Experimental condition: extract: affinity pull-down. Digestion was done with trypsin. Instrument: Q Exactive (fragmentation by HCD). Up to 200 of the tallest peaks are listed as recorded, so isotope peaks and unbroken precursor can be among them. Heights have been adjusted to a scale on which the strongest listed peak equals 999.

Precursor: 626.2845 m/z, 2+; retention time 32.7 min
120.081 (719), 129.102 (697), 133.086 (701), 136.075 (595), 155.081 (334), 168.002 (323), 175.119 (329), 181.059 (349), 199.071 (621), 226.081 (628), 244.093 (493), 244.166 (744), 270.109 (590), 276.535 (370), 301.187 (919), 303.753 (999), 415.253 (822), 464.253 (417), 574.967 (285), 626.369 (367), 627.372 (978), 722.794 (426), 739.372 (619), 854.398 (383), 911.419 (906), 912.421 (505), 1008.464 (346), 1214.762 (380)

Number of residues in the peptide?
The peptide is 12 residues long.

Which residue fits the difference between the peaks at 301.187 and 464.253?
The distance between the peaks is 163.066, which fits the residue mass of tyrosine (Y), 163.063.

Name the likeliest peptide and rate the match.
ENPGDGAFYGPK 0.99

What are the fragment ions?
immonium F 120.081, y1-H2O 129.102, immonium Y 136.075, int(PG) 155.081, b2-H2O 226.081, b2 244.093, y2 244.166, int(PGD) 270.109, y3 301.187, y4 464.253, y7 739.372, y8 854.398, y9 911.419, y9 M+1 912.421, y10 1008.464